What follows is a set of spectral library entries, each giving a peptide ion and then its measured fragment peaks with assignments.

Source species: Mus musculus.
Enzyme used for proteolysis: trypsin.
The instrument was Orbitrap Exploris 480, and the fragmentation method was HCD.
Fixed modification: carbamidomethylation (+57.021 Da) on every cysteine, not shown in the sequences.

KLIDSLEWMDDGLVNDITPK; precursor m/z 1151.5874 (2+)
110.07:184
120.08:163
129.10:681 <y1-H2O>
144.08:257
147.11:308 <y1>
171.09:157
197.16:175
204.13:182
226.15:182 <y2-H2O>
244.17:999 <y2>
329.14:107 <int(VND)>
337.26:102 <b3-H2O>
344.18:141
345.21:429 <y3>
355.27:200 <b3>
370.13:117
385.15:130
441.17:118
445.19:106 <int(DSLE)>
457.27:153
458.30:223 <y4>
470.30:286 <b4>
508.24:111
513.20:105
553.19:102
557.34:107 <b5>
570.22:129
573.33:119 <y5>
584.24:114
609.29:154
642.42:111 <a6>
670.42:197 <b6>
687.37:267 <y6>
707.41:106
713.27:176
756.36:221
786.44:139 <y7>
799.46:333 <b7>
876.35:148
912.45:142
956.54:248 <y9>
985.53:191 <b8>
1013.50:127
1071.57:157 <y10>
1100.53:213
1116.58:165 <b9>
1134.58:107
1142.60:120
1143.09:136 <precursor-NH3++>
1186.59:239 <y11>
1229.57:235
1231.59:105 <b10>
1317.63:293 <y12>
1328.64:386 <b11-H2O>
1346.64:108 <b11>
1403.65:102 <b12>
1427.70:186
1459.77:363
1503.71:231 <y13>
1516.74:125 <b13>
1578.77:103
1590.77:107
1632.77:136 <y14>
1633.75:114
Estimated confidence: very strong, 99%

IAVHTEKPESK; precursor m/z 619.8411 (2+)
110.07:999 <imm. H>
112.05:424
129.10:876 <y1-H2O>
130.09:141 <y1-NH3>
147.11:224 <y1>
157.13:180 <a2>
175.12:222
185.13:432 <b2>
195.08:73
212.10:165
213.09:109
216.14:78 <y2-H2O>
230.11:101
234.14:399 <y2>
237.13:163 <int(VH)>
239.11:105 <int(HT)>
240.10:185
241.08:97
258.11:132
262.15:74
273.13:121
276.10:77
301.13:97
324.12:80
341.15:85
349.18:329
387.13:90
388.12:323
393.26:117 <a4>
405.14:144
421.26:119 <b4>
460.24:544 <y4>
469.24:495 <y8-H2O++>
477.24:482
478.24:787 <y8++>
496.25:89 <int(HTEK)>
518.78:107 <y9-H2O++>
527.78:208 <y9++>
563.30:201 <y10++>
569.27:78
570.26:88
576.31:495
578.27:501
588.34:124
610.27:281
610.84:109
611.29:93
633.34:70 <b6-H2O>
645.23:79
651.34:108 <b6>
705.35:368
717.37:160 <y6>
800.41:105 <y7-H2O>
816.39:198
818.42:576 <y7>
833.41:353
916.45:289
936.49:71
937.49:160
955.48:296 <y8>
975.46:98
980.45:97
1005.54:77 <b9>
1100.55:79
Estimated confidence: very strong, 99%

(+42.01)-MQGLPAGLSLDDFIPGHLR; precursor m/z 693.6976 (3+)
110.07:102 <imm. H>
120.08:232 <imm. F>
129.10:51
130.06:37
136.08:64
141.10:123 <int(PA-CO)>
143.12:34 <int(GL-CO)>
146.06:140 <a1>
147.11:37
156.08:50
158.09:57 <y1-NH3>
159.09:108
168.08:31
169.06:31
169.10:116 <int(PA)>
171.11:31 <int(GL)>
173.13:54 <int(LS-CO)>
174.06:222 <b1>
175.12:133 <y1>
183.15:33
186.09:357 <int(QG)>
201.12:67 <int(LS)>
226.12:318 <int(PAG)>
227.79:47
258.14:35 <int(GLS)>
267.15:32
271.18:30 <y2-NH3>
282.14:36
288.20:44 <y2>
290.17:68 <y5++>
299.17:84 <int(QGL)>
302.12:432 <b2>
311.21:206
339.20:117 <int(GLPA)>
342.12:47
359.14:815 <b3>
361.13:31
398.24:33
404.23:36
408.22:106
426.23:73 <int(PAGLS)>
482.28:65 <y4>
521.31:34
552.29:65
562.31:104 <y5-NH3>
579.34:999 <y5>
646.35:37
654.35:65
769.37:86
774.41:74
795.42:33 <y15-H2O++>
804.43:128 <y15++>
839.49:198 <y7>
888.46:31
915.54:32
916.43:38
954.51:194 <y8>
1029.52:43
1069.54:294 <y9>
1182.62:161 <y10>
1269.66:334 <y11>
1382.74:39 <y12>
1439.76:101 <y13>
1510.80:52 <y14>
Estimated confidence: strong, 90%

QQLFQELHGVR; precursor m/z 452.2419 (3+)
110.07:290 <imm. H>
115.09:67
120.08:999 <imm. F>
129.07:87
129.10:303
130.09:174
136.08:91
143.08:140
147.11:290
157.10:81
157.13:213
158.09:69 <y1-NH3>
171.08:200
173.13:72
175.12:320 <y1>
185.09:70
199.07:77
226.12:119
233.16:61
234.64:121 <y4++>
235.11:61
240.10:97 <b2-NH3>
253.09:249
260.20:111
276.14:63
322.19:59
323.19:134
325.19:105
331.21:188 <y3>
338.18:89
352.20:58 <b3-H2O>
360.69:221
370.21:114 <b3>
381.21:77
389.21:55
410.72:83 <y7-H2O++>
411.22:127 <y7-NH3++>
434.22:97
467.26:73
468.27:277 <y4>
469.26:62
475.74:54
493.26:64 <y8++>
521.31:93
536.28:170
573.27:82
577.33:68
578.83:79
581.35:105 <y5>
584.37:78
623.31:392
641.34:70
642.34:74
692.37:135
700.30:75
710.39:144 <y6>
720.37:353
756.36:160 <b6-H2O>
798.39:114
838.45:74 <y7>
869.46:84 <b7-H2O>
897.45:68
925.42:78
996.48:72
Estimated confidence: strong, 90%

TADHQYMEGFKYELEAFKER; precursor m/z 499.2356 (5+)
110.07:256 <imm. H>
120.08:692 <imm. F>
129.10:863
136.08:554 <imm. Y>
143.08:74
143.12:114
145.10:343 <a2>
147.11:96
173.09:113 <b2>
173.13:170
175.12:213 <y1>
185.13:85
191.08:69
201.12:196
213.09:283
215.14:107
244.16:134
253.09:168 <int(DH)>
265.12:72 <int(YE-CO)>
290.17:85 <y4++>
293.11:116 <int(YE)>
301.19:77
304.16:161 <y2>
312.15:88
324.13:73 <int(ADH)>
325.69:150 <y5++>
344.65:67
389.90:80
432.26:336 <y3>
446.75:89 <y7++>
452.19:83 <int(ADHQ)>
478.31:99
502.26:66 <y8-H2O++>
506.26:99 <y12+++>
511.27:80 <y8++>
512.29:67
535.81:86
549.28:75 <y13+++>
552.02:67
552.26:83
559.32:76
575.34:77
579.33:341 <y4>
584.34:999
592.80:178 <y9++>
598.53:97
598.78:95
615.25:108
649.86:125
650.36:431 <y5>
656.41:130
656.85:164 <y10++>
657.36:75
758.89:109 <y12++>
769.50:94
779.40:256 <y6>
823.42:76 <y13++>
856.52:370
892.49:175 <y7>
955.59:161
1021.53:129 <y8>
1070.62:187
1167.68:181
1184.59:117 <y9>
Estimated confidence: very strong, 99%